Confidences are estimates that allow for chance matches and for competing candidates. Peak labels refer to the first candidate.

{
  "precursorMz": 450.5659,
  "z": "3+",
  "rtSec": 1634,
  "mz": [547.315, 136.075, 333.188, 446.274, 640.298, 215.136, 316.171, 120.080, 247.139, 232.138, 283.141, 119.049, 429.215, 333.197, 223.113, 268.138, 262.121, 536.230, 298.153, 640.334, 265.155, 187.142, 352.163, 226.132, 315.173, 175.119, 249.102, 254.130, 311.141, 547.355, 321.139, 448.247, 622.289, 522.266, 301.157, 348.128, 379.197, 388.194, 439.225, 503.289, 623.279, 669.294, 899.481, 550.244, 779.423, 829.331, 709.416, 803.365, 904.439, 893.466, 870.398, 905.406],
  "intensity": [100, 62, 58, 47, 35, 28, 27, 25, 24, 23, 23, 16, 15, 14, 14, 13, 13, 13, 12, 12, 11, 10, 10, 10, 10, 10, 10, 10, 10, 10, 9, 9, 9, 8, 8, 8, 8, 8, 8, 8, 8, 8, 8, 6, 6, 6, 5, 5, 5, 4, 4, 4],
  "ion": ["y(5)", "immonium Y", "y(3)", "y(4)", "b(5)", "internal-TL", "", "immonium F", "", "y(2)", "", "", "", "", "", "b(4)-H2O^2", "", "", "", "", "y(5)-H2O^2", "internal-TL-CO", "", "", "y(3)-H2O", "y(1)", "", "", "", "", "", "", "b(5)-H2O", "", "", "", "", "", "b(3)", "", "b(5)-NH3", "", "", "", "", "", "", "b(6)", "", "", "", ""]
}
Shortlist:
* KYFNSYTLTGR (99%)
Mods: none
Chemical formula: C62H92N16O18
Mass error: -1.2 ppm
Share of listed intensity explained: 56%
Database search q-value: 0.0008
Protein match: ATP synthase F(0) complex subunit k, mitochondrial (Atp5mk, Q78IK2)
Residues: 17-27
Neutral mass: 1348.676 Da

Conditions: The sample was sourced from Mus musculus. Recorded for this sample: run type: fraction series; material: cardiac mitochondria; extract: SDS-PAGE in-gel tryptic digest. The enzyme used for digestion was trypsin. Spectra from TripleTOF 5600.